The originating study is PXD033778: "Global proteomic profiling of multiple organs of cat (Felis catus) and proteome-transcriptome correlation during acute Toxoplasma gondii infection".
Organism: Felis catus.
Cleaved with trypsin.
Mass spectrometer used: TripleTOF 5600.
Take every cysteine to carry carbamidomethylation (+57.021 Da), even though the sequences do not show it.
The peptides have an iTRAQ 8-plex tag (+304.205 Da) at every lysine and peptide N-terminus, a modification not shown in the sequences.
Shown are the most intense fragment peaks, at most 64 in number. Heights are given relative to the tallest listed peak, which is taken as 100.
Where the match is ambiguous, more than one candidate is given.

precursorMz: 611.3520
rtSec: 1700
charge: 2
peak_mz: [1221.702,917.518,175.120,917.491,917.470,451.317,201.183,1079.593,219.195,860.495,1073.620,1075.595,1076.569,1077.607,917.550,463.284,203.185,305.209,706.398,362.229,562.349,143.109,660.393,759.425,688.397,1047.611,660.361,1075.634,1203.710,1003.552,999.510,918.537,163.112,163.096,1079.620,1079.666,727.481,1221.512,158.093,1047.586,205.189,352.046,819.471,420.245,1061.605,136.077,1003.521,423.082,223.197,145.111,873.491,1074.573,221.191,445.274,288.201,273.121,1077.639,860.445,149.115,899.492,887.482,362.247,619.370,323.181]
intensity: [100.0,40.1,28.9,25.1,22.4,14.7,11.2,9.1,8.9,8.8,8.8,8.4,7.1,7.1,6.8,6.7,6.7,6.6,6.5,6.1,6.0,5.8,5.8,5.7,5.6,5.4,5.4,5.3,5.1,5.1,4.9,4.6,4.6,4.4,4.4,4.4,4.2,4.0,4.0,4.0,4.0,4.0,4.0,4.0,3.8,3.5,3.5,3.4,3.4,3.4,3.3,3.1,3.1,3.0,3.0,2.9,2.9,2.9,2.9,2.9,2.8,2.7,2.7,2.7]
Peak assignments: y1 (175.120) | y6 (660.361) | y7 (759.425) | y8 (860.495) | b1 (362.229) | b2 (463.284) | b3 (562.349) | b4 (619.370) | b5 (706.398) | b8 (1047.611) | y1-17 (158.093) | y2-17 (273.121) | b2-18 (445.274) | b5-18 (688.397) | prec (1221.702)
Peptide call: GTVGSILDR
Confidence in the match: 0.99
Bonds covered: 6 of 8